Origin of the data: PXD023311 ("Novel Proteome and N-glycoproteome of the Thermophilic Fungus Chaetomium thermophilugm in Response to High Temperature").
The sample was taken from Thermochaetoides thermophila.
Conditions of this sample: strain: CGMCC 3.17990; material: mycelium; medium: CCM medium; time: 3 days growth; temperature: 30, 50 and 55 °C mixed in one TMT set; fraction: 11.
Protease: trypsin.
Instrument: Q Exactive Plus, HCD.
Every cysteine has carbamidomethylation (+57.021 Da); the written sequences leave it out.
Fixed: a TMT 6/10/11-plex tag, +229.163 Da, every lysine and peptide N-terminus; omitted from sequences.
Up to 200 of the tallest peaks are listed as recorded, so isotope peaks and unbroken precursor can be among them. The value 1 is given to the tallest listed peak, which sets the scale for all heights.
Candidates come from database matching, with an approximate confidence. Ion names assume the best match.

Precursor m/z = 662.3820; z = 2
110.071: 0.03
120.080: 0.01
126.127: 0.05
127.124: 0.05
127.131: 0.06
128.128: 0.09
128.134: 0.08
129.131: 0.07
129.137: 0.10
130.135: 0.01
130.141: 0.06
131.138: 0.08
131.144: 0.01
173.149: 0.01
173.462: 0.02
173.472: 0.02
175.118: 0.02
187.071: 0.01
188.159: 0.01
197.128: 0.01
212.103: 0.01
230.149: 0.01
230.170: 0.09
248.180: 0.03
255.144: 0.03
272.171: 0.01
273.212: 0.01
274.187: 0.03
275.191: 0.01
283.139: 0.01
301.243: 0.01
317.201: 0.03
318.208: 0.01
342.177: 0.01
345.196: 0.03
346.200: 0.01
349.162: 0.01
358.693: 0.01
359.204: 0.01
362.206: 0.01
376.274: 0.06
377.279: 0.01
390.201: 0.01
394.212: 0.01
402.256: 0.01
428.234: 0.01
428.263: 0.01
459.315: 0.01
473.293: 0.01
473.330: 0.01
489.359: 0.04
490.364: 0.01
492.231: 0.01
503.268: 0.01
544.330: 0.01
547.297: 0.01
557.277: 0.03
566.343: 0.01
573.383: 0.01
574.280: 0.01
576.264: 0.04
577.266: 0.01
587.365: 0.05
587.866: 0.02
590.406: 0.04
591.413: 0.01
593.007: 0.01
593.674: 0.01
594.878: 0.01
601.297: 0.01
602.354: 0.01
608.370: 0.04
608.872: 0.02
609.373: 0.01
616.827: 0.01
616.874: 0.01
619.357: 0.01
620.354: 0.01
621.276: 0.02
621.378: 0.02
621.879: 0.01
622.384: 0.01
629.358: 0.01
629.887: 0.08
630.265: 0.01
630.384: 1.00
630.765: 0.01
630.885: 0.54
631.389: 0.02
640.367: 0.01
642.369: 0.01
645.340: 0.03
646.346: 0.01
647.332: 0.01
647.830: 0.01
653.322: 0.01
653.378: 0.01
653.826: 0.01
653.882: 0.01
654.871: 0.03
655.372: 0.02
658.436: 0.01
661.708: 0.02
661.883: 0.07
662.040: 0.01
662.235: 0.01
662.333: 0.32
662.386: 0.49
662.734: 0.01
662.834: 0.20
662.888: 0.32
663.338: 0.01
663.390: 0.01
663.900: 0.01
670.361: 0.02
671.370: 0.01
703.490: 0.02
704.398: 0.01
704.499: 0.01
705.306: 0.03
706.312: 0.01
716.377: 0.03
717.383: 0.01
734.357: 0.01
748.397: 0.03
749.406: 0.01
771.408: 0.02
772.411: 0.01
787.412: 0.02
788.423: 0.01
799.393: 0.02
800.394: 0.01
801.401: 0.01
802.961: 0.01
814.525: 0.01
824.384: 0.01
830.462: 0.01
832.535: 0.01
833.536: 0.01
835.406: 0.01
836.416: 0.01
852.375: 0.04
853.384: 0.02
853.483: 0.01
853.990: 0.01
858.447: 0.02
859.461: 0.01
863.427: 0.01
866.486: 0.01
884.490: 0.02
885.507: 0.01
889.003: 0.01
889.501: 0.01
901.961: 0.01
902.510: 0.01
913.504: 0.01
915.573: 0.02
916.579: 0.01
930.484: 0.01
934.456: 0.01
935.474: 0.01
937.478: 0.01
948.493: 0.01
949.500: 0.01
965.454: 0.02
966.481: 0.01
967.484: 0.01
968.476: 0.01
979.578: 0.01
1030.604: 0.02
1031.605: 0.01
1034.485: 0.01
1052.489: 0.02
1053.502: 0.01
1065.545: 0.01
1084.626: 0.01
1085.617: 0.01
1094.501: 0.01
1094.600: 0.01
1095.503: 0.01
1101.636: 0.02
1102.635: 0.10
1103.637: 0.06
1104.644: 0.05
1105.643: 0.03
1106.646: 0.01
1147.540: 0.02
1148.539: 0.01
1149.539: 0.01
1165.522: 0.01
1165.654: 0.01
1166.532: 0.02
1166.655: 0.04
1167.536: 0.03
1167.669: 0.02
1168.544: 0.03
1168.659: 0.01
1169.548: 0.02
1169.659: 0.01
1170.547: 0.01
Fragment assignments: precursor-64(2+) = 630.384 | precursor-64(2+) M+1 = 630.885 | precursor(2+) = 662.386 | precursor(2+) M+1 = 662.888 | reporter ion = 129.137 | reporter ion = 128.128 | intact tag = 230.170 | reporter ion = 128.134 | reporter ion = 131.138 | reporter ion = 129.131 | reporter ion = 130.141 | y1 = 376.274 | reporter ion = 127.131 | reporter ion = 127.124 | reporter ion = 126.127 | y3 = 590.406 | y2 = 489.359 | b3-64 = 557.277 | a1 = 317.201 | b1 = 345.196 | y4 = 703.490 | b5-64 = 771.408 | y6-64 = 915.573 | b4-64 = 670.361 | precursor-64(2+) M+2 = 631.389 | b6-64 = 884.490 | b3 = 621.276 | y5 = 832.535 | precursor-18(2+) = 653.378 | b5 = 835.406 | precursor(2+) M+2 = 663.390 | b4 = 734.357 | b6 = 948.493 | y3 M+1 = 591.413 | y6-64 M+1 = 916.579 | b5-64 M+1 = 772.411 | y2 M+1 = 490.364 | y5-18 = 814.525 | reporter ion = 130.135 | b1 M+1 = 346.200 | b4-64 M+1 = 671.370 | precursor-18(2+) M+1 = 653.882 | y3-17 = 573.383 | b5 M+1 = 836.416 | y1 M+1 = 377.279 | b6 M+1 = 949.500 | b6-18 = 930.484 | b2-64 = 428.234 | y4 M+1 = 704.499 | reporter ion = 131.144 | y5 M+1 = 833.536 | b2 = 492.231
Matches:
* DM[+15.9949]EITIK (confidence 90%)
Modified residues: oxidation on M2 | Molecular formula: C52[13C]8H104N10[15N]2O18S | Error: -2.0 ppm | Backbone bonds with an ion: 6 of 6 | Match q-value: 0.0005 | Source protein: Uncharacterized protein (CTHT_0045800, G0S9G5) | Residues: 240-246 | Species: Chaetomium thermophilum | Measured neutral mass: 1322.749 Da
Looks chimeric with: CADEFISPR/2 at m/z 662.33, with y1 = 175.118 | y2 = 272.171 | y3 = 359.204 | b3 = 576.264 | y5 = 619.357 | b4 = 705.306 | y6 = 748.397 | b5 = 852.375 | y7 = 863.427 | y8 = 934.456 | b6 = 965.454 | b7 = 1052.489 | b8 = 1149.539